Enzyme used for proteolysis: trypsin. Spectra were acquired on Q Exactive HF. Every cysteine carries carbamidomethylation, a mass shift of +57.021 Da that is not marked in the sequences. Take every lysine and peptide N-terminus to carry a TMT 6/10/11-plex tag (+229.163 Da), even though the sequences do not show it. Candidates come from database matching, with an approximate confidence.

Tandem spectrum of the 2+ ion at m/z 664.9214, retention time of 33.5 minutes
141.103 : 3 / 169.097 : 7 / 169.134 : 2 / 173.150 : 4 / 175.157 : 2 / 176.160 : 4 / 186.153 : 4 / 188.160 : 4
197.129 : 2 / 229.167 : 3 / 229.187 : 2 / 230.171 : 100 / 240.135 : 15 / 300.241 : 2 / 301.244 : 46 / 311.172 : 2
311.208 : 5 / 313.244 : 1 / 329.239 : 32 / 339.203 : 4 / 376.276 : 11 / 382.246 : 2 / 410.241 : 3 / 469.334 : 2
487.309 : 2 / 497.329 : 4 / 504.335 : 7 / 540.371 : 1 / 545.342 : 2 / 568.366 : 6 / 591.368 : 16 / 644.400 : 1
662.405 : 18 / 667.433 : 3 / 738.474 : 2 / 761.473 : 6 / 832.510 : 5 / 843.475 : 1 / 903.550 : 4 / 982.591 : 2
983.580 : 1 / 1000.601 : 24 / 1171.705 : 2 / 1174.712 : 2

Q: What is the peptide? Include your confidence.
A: VPAAVASQK (99%)

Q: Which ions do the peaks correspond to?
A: 141.10 is internal-PA-CO; 169.10 is internal-PA; 230.17 is whole tag; 240.14 is internal-PAA; 301.24 is a1; 329.24 is b1; 339.20 is internal-PAAV; 376.28 is y1; 410.24 is internal-PAAVA; 469.33 is a3; 487.31 is y2-NH3; 497.33 is b3; 504.34 is y2; 540.37 is a4; 568.37 is b4; 591.37 is y3; 644.40 is y4-H2O; 662.41 is y4; 667.43 is b5; 738.47 is b6; 761.47 is y5; 832.51 is y6; 903.55 is y7; 982.59 is y8-H2O; 983.58 is y8-NH3; 1000.60 is y8

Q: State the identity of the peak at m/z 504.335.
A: The annotation at m/z 504.335 is y2, which stands for the last 2 residues (QK), charge 1+.

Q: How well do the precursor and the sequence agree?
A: A theoretical m/z of 664.9187 puts the error at +4.0 ppm.